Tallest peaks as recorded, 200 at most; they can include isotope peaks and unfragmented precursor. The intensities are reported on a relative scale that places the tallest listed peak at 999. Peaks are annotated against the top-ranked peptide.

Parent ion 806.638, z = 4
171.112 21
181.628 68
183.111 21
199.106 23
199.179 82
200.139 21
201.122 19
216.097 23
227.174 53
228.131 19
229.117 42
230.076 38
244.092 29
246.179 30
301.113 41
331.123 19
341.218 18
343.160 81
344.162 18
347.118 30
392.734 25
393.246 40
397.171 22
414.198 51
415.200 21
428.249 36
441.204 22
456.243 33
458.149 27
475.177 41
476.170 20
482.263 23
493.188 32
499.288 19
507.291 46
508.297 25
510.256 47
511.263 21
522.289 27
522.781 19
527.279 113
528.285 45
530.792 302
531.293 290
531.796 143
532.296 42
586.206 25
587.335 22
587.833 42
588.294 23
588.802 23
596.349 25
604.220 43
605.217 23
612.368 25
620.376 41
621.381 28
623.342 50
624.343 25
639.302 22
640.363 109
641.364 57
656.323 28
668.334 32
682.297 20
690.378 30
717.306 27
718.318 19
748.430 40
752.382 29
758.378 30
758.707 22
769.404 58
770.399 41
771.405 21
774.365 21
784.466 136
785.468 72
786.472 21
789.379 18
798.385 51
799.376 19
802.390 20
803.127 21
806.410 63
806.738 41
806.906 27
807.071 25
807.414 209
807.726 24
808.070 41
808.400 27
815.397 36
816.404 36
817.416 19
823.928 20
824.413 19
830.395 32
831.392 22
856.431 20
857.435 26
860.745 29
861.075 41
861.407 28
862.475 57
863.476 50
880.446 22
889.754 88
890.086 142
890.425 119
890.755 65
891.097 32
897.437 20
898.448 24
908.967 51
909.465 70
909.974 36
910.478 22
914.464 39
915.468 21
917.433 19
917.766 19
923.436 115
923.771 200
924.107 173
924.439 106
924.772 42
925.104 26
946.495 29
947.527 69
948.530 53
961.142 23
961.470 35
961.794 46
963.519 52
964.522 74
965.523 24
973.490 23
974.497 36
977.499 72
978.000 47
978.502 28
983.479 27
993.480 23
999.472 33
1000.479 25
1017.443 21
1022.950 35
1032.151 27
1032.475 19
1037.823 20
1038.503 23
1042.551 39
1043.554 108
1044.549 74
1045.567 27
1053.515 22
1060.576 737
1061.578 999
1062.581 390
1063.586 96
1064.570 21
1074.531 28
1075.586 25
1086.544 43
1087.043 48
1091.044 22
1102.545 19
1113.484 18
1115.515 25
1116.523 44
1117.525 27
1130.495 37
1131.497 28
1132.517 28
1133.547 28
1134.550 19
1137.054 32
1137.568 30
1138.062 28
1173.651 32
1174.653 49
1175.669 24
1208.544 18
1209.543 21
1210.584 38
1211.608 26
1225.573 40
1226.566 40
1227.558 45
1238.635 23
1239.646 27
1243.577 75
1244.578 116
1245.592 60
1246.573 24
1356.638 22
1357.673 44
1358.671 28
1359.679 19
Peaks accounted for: 1074.53 y9; 588.29 y10²⁺; 823.93 y15²⁺; 880.45 y16²⁺; 908.97 y17²⁺; 977.50 y18²⁺; 1086.54 y20²⁺; 1137.05 y21²⁺; 758.38 y21³⁺; 1210.58 y22²⁺; 860.75 y23³⁺; 889.75 y24³⁺; 923.44 y25³⁺; 961.14 y26³⁺; 229.12 b2; 343.16 b3; 456.24 b4; 815.40 y7-NH3; 201.12 a2; 428.25 a4; 802.39 parent-NH3⁴⁺; 344.16 b3 isotope; 758.71 y21³⁺ isotope; 816.40 y7-NH3 isotope; 861.08 y23³⁺ isotope; 861.41 y23³⁺ 2nd isotope; 890.09 y24³⁺ isotope; 890.43 y24³⁺ 2nd isotope; 890.76 y24³⁺ 3rd isotope; 909.47 y17²⁺ isotope; 909.97 y17²⁺ 2nd isotope; 910.48 y17²⁺ 3rd isotope; 923.77 y25³⁺ isotope; 924.11 y25³⁺ 2nd isotope; 924.44 y25³⁺ 3rd isotope; 961.47 y26³⁺ isotope; 978.00 y18²⁺ isotope; 978.50 y18²⁺ 2nd isotope; 1087.04 y20²⁺ isotope
Likeliest peptide: LDNLTSC(cam)FTSMHGLTLAADTEIDRESGIR (90%)
Modified residues: carbamidomethylation on C7
Molecular formula: C134H219N39O49S2
Theoretical neutral mass: 3222.5285 Da
Source protein: Aspartyl aminopeptidase 4 (APE4, P38821)
Observed mass: 3222.523 Da

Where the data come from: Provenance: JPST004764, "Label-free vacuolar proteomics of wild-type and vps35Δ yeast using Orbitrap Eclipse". The origin of the sample is Saccharomyces cerevisiae. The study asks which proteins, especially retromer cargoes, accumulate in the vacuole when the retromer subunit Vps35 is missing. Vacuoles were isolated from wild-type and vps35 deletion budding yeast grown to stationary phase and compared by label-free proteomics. Sample details: strain: BY4741; material: isolated vacuoles; genotype: vps35 deletion; time: stationary phase. The peptides result from digestion with trypsin. Instrument: Orbitrap Eclipse (fragmentation by HCD).